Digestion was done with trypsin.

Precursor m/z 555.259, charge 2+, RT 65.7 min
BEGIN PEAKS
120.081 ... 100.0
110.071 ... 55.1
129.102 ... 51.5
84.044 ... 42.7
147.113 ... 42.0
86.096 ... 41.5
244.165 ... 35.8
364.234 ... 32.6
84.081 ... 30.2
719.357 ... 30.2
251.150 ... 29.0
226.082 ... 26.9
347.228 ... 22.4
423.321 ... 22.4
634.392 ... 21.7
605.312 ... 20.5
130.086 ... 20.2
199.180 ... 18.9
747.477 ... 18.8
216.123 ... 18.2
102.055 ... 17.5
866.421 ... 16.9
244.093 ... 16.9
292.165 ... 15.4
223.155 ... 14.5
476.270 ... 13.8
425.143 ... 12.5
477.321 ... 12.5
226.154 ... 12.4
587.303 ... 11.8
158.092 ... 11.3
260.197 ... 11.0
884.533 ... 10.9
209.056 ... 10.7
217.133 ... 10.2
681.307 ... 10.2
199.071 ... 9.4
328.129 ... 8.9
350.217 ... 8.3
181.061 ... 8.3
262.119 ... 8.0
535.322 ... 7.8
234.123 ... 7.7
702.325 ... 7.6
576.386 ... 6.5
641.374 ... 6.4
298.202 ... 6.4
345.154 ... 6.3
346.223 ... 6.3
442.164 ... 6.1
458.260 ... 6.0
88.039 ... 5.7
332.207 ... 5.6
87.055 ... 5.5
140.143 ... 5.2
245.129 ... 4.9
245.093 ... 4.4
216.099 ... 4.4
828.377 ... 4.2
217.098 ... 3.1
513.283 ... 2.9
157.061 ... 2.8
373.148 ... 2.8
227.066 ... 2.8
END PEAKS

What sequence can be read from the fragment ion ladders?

Precursor m/z = 555.259, charge = 2+, neutral mass = 1108.503 Da.

From a start of water plus a proton (19.018), the y ions read from the C-terminal end:
y1 147.113: +128.095 = K
y2 260.197: +113.084 = L/I
y3 347.228: +87.031 = S
y4 476.270: +129.042 = E
y5 605.312: +129.042 = E
y6 719.357: +114.045 = N
y7 866.421: +147.064 = F
Subtracting the last y ion from MH+: 243.09 = a gap (could be D + Q, or E + N, or G + W, in either order)

What the steps support is {243.09}FNEESLK; they leave the rest open. L stands for leucine or isoleucine, which have the same mass.

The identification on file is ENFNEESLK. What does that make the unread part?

Gap 243.09 -> EN (243.086)
The whole peptide comes to 1108.504 Da, against 1108.503 measured.

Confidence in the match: 99%
Ions assigned: y1 147.113; y2 260.197; y3 347.228; y4 476.270; y5 605.312; y6 719.357; y7 866.421; b2 244.093; y1-H2O 129.102; y1-NH3 130.086; y4-H2O 458.260; y5-H2O 587.303; y6-NH3 702.325; b2-H2O 226.082; b2-NH3 227.066; b3-H2O 373.148; a1 102.055; a2 216.099; imm(E-H2O) 84.044; imm(K-NH3) 84.081; imm(L/I) 86.096; imm(N) 87.055; imm(F) 120.081
Likely interfering peptide: LIHLVYKPK, 2+, precursor 555.86. Ions: y2 244.165; b3 364.234; b4 477.321; y4 535.322; b5 576.386; y5 634.392; y6 747.477; y7 884.533